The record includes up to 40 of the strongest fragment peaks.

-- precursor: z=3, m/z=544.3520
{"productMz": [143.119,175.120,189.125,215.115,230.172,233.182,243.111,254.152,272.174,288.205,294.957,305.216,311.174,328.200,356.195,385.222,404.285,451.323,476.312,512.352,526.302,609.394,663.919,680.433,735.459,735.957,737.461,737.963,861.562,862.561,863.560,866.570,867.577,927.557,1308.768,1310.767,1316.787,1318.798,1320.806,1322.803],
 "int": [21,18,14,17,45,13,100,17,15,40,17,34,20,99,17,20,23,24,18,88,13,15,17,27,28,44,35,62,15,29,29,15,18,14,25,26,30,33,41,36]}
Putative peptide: [+304.2071]-VK[+304.2071]DASAK[+304.2071] (confidence 0.90)
Modified residues: a TMTpro tag on the N-terminus, a TMTpro tag on K2 and a TMTpro tag on K7; Monoisotopic mass: 1630.0235 Da; Mass error: +6.5 ppm; Source protein: Sorting nexin-6 (Snx6, Q6P8X1); Position in protein: 224-230; Measured neutral mass: 1630.034 Da
Fragment annotation:
305.216,cleaved tag
404.285,b1
451.323,y1
476.312,b3++
609.394,y3
680.433,y4

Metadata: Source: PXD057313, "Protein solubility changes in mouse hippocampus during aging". Species sampled: Mus musculus. Conditions of this sample: run type: fraction series; material: hippocampus; fraction: 13. Digest: trypsin. Fragment spectra were generated by HCD and measured on Orbitrap Exploris 480.